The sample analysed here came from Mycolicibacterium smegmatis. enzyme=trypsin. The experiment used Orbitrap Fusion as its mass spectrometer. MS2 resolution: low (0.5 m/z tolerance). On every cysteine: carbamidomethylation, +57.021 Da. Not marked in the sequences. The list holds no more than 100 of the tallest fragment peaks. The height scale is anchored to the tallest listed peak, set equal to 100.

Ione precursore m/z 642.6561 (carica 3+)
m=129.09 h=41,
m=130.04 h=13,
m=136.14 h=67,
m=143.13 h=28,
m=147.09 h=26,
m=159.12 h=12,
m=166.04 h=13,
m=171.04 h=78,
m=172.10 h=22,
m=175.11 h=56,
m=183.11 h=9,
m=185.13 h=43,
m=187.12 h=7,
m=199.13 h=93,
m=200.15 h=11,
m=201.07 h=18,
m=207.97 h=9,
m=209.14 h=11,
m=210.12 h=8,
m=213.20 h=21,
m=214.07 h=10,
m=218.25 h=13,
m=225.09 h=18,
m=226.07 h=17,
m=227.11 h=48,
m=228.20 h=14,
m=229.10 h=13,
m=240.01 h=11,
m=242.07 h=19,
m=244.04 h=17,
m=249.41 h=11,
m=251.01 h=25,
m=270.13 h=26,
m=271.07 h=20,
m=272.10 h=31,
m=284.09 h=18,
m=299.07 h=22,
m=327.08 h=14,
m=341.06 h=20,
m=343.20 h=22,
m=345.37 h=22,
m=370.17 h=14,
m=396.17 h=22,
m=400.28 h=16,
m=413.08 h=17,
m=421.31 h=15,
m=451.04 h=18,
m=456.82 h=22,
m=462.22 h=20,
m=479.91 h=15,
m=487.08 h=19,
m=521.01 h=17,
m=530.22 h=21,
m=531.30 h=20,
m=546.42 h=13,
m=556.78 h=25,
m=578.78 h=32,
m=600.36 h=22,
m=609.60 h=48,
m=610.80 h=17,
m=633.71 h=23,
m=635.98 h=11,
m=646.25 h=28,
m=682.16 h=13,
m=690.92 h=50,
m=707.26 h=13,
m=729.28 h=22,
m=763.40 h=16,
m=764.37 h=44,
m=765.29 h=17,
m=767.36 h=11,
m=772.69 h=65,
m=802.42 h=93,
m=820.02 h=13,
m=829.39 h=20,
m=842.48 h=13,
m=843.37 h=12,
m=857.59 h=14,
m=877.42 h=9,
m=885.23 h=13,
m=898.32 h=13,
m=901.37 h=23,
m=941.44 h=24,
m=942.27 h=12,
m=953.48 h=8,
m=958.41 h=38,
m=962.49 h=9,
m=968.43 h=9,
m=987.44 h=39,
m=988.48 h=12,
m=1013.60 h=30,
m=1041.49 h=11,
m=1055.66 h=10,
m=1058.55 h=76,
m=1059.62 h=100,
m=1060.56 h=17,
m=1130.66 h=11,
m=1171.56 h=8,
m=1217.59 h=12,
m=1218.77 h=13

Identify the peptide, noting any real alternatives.
VAVIYYSATGHGTTMAQR - 0.99

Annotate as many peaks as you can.
immonium Y 136.14
a2+ 143.13
b2+ 171.04
y1+ 175.11
y3++ 187.12
b3+ 270.13
y9++ 479.91
y10++ 530.22
y12++ or y17+++ 609.60
y13++ 690.92
y6+ 707.26
y7+ 764.37
y7+ isotope 765.29
y14++ 772.69
y8+ 901.37
y9+ 958.41
b9+ 968.43
y10+ 1059.62
y10+ isotope 1060.56
y12+ 1217.59

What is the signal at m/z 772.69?
m/z 772.69, ion y14++, the last 14 residues (YYSATGHGTTMAQR), charge 2+.

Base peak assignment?
Identity of m/z 1059.62: y10+ - the last 10 residues (TGHGTTMAQR), charge 1+.

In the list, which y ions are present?
y1, y3, y6, y7, y8, y9, y10, y12, y13 and y14.

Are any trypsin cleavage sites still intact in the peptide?
None were missed.